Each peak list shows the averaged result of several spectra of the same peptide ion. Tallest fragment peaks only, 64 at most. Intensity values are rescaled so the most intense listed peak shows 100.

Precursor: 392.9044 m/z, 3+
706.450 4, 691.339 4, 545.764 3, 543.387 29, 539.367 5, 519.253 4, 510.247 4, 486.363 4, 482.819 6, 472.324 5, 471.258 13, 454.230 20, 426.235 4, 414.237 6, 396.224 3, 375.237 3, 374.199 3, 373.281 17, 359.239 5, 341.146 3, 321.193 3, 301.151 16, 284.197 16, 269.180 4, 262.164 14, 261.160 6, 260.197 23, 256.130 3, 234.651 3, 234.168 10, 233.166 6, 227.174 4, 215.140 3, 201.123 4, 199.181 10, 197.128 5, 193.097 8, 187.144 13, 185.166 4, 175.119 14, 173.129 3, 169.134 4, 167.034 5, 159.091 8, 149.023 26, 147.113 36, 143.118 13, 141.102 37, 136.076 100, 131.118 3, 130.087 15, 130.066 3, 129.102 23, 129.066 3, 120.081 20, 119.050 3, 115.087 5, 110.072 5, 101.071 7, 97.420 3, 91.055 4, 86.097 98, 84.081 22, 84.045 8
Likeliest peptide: [Carbamidomethyl]-KDLGYGLLLK
Assignment confidence: 85%
Alternative assignments: KD[Carbamidomethyl]LGYGLLLK (10%); K[Carbamidomethyl]DLGYGLLLK (5%)
Calculated monoisotopic mass: 1175.6914 Da
Share of listed intensity explained: 62%
Backbone bonds with an ion: 8 of 9
Protein match: Cytochrome bd-I ubiquinol oxidase subunit 1 (cydA, P0ABJ9)
Residues whose order the peaks leave open: K1-D2
Peak assignments (first sequence): 147.113 [y1], 260.197 [y2], 373.281 [y3], 187.144 [y3 2+], 486.363 [y4], 543.387 [y5], 706.450 [y6], 301.151 [b2], 414.237 [b3], 471.258 [b4], 691.339 [b6], 129.102 [y1-H2O], 130.087 [y1-NH3], 396.224 [b3-H2O], 454.230 [b4-NH3], 199.181 [int LL-CO], 227.174 [int LL], 284.197 [int GLL], 84.081 [immonium K-NH3], 86.097 [immonium L/I], 136.076 [immonium Y]

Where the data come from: The analysed material came from Escherichia coli. Fragmented using HCD.